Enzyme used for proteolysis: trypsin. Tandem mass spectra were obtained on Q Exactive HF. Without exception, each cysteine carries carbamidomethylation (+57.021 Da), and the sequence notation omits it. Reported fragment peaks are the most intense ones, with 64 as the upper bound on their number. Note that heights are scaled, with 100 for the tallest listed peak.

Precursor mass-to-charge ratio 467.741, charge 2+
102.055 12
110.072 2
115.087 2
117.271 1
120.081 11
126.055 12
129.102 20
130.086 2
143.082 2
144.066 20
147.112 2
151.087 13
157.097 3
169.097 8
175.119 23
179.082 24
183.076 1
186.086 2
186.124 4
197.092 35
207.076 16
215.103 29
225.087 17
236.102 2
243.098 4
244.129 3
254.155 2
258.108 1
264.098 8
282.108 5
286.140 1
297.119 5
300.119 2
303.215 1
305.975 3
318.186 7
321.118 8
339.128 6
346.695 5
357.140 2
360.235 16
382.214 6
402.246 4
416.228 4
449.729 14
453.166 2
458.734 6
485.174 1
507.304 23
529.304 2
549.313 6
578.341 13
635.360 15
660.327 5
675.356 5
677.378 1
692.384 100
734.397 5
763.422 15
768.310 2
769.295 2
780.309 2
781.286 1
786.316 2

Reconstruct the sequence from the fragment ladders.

At charge 2+, a precursor m/z of 467.741 gives a neutral mass of 933.467 Da.

Starting from water plus a proton (19.018), the y series reads from the C-terminus:
y1 175.119: +156.101 = R
y2 303.215: +128.096 = K
y3 360.235: +57.020 = G
y4 507.304: +147.069 = F
y5 578.341: +71.037 = A
y6 635.360: +57.019 = G
y7 692.384: +57.024 = G
y8 763.422: +71.038 = A
Spacing between the final y ion and MH+: 171.05 = a gap (could be G + N, in either order)

The b series is read from the N-terminus and starts from a proton (1.007):
b2 243.098: +242.091 = a gap (could be N + Q, in either order)
b3 300.119: +57.021 = G
b4 357.140: +57.021 = G

Reading, N- to C-terminus: (171.05 Da)AGGAFGKR (unresolved stretches are given as masses).

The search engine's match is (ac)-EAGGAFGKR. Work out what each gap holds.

(ac)-E accounts for the 171.05 gap (calc. 171.053).
Its calculated mass is 933.467 Da, and the precursor gives 933.467.

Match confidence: 85%
Ions assigned: 692.38 y7 | 215.10 a2 | 175.12 y1 | 507.30 y4 | 144.07 a1 | 225.09 b2-H2O | 360.24 y3 | 763.42 y8 | 635.36 y6 | 578.34 y5 | 102.06 imm. E | 120.08 imm. F | 318.19 y6 2+ | 382.21 y8 2+ | 458.73 parent-H2O 2+ | 339.13 b4-H2O | 282.11 b3-H2O | 346.70 y7 2+ | 675.36 y7-NH3 | 186.12 internal GK | 243.10 b2 | 254.16 y4 2+ | 300.12 b3 | 357.14 b4 | 186.09 internal AGG | 303.22 y2